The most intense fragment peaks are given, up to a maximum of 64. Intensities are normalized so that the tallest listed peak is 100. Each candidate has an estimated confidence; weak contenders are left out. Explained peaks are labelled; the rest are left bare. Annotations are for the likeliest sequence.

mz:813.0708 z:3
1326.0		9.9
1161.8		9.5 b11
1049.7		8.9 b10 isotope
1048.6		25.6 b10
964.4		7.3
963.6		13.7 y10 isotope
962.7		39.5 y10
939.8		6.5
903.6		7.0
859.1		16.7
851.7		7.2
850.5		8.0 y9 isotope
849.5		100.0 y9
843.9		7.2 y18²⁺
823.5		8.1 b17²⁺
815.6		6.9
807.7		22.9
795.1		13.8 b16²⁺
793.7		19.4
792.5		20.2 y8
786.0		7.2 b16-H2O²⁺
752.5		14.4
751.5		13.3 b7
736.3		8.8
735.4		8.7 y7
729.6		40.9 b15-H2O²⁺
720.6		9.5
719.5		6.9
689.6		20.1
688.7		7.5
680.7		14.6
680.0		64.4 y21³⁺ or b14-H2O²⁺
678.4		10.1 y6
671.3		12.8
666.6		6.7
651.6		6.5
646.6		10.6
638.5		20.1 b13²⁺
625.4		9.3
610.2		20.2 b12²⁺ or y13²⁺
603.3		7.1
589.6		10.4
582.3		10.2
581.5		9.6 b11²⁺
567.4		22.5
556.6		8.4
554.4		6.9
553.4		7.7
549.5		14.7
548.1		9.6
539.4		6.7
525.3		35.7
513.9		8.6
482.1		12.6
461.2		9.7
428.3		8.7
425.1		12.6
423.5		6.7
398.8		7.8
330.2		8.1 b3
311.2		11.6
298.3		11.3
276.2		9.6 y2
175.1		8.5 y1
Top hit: TDLAHVNPAEIGGTVLGGGEGDTTR (near certain)
Elemental formula: C101H165N31O39
Theoretical neutral mass: 2436.1881 Da
Bonds covered: 12 of 24
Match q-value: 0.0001
Order not fixed by the main ion series: T1-L3, A4-N7, P8-E10, T14-V15, E20-T23

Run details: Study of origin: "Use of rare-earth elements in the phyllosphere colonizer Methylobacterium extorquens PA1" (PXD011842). Source species: Methylorubrum extorquens PA1. Recorded for this sample: strain: PA1; material: bacterial cells. Protein digestion was performed with trypsin. Instrument: Orbitrap Fusion (fragmentation by HCD). Fragment masses are of low resolution, good to about 0.5 m/z.